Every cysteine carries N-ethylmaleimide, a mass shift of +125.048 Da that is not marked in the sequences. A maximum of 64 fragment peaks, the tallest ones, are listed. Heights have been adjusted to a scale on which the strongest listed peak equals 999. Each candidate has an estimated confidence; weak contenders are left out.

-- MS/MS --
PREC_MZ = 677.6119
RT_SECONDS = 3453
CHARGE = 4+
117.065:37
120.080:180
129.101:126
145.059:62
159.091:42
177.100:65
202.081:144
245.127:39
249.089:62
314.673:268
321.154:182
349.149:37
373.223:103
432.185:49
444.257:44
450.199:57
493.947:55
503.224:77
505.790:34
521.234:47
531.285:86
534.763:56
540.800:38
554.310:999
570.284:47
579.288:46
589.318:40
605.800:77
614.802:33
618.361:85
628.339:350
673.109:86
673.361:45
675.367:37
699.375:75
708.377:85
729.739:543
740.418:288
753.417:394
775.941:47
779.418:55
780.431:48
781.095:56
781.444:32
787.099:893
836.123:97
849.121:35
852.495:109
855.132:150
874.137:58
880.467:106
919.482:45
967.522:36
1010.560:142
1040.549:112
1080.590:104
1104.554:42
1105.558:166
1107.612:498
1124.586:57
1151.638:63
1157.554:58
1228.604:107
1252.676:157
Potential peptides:
1. SGGFTAPRPAGSAAPFKPPTLAPSTAPR, near certain, 99%
Modified residues: none | Elemental formula: C122H191N35O35 | Error: -2.1 ppm | Explained intensity: 82% | Backbone bonds with an ion: 17 of 27 | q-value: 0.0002 | Observed mass: 2706.418 Da | Residues the ladder does not order: P7-R8, P9-A10, G11-A13, P15-F16, P19-L21, T25-R28
Ions assigned:
mz,ion
444.257,y4
531.285,y5
628.339,y6
314.673,y6++
699.375,y7
1010.560,y10
505.790,y10++
1107.612,y11
554.310,y11++
618.361,y12++
740.418,y14++
493.947,y14+++
775.941,y15++
589.318,y18+++
967.522,y20++
729.739,y22+++
753.417,y23+++
787.099,y24+++
836.123,y25+++
855.132,y26+++
874.137,y27+++
145.059,b2
202.081,b3
349.149,b4
450.199,b5
521.234,b6
1157.554,b13
579.288,b13++
1228.604,b14
614.802,b14++
1040.549,b22++
432.185,b5-H2O
503.224,b6-H2O
534.763,b12-H2O++
570.284,b13-H2O++
605.800,b14-H2O++
117.065,a2
321.154,a4
673.109,p-H2O++++
673.361,p-NH3++++
245.127,int(PF)
373.223,int(PFK)
120.080,immonium F

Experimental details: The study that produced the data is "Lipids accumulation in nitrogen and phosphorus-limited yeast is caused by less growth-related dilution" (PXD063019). Organisms in this study: Yarrowia lipolytica and Rhodotorula toruloides. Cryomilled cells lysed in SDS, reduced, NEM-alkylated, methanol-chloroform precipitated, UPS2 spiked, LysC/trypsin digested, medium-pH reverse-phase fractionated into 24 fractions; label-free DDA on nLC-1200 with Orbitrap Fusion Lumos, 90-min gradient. Experimental condition: strain: IFO0880; material: cells; method: label-free data-dependent acquisition, Orbitrap Fusion Lumos. Enzyme used for proteolysis: trypsin. Fragmentation | HCD.